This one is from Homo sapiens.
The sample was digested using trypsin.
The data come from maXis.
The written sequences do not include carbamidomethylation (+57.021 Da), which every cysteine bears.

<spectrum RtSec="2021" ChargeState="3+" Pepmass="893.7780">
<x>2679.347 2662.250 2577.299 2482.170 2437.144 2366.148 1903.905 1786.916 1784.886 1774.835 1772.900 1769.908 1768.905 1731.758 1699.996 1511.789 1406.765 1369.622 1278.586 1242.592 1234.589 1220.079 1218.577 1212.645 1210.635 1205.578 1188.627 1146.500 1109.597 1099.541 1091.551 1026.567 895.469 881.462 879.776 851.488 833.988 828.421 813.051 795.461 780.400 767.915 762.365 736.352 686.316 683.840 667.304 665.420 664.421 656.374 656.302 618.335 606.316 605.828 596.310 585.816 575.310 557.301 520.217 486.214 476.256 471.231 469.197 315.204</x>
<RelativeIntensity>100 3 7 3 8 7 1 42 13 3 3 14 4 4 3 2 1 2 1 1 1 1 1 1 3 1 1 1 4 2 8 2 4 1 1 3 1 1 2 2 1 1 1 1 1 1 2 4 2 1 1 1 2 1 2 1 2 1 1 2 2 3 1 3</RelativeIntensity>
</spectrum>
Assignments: y9+ (1109.60) | y10+ (1210.64) | y3+ (315.20) | y6+ (664.42) | y14++ (767.92) | y10++ (605.83) | b21++ (1218.58)
Candidate peptides:
- TPNWPDRDYPAGVTCVWHIVAPK: probable
Molecular formula: C123H179N33O33S
Precursor mass error: +2.2 ppm
Intensity explained: 5%
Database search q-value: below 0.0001
From protein: Procollagen C-endopeptidase enhancer 2 (PCOLCE2, Q9UKZ9)
Position in protein: 167-189
Protein's organism: Homo sapiens
Residues the ladder does not order: T1-Y9, P10-V13, C15-W17, H18-V20, P22-K23